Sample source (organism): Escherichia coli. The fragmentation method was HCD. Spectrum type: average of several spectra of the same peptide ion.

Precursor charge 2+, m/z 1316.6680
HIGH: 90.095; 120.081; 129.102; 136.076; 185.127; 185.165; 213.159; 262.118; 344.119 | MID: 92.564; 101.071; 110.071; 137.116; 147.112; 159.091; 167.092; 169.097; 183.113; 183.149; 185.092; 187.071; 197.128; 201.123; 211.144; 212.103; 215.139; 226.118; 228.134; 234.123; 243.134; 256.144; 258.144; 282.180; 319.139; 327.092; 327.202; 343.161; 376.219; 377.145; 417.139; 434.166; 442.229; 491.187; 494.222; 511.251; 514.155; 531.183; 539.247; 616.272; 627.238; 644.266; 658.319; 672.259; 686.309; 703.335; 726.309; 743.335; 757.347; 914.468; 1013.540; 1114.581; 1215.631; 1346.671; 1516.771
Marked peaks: 101.071 [Imm-Q], 110.071 [Imm-H], 120.081 [Imm-F], 129.102 [y1-H2O], 147.112 [y1], 185.165 [a2], 213.159 [b2], 258.144 [y2-NH3], 319.139 [internal NFG], 327.202 [b3], 343.161 [internal IND], 344.119 [internal NDN], 376.219 [y3], 377.145 [internal DNF], 434.166 [internal DNFG], 442.229 [b4], 491.187 [internal NDNF], 539.247 [b5-NH3], 686.309 [b6-NH3], 703.335 [b6], 743.335 [b7-NH3]
Assignment: VINDNFGIIEGLM[+15.9949]TTVH[+42.0106]ATTATQK - high
Explained intensity: 41%; Protein match: Glyceraldehyde-3-phosphate dehydrogenase A (gapA, P0A9B2); Protein positions: 161-184; Residues the ladder does not order: V1-I2, N5-F6, G7-A21, T22-Q23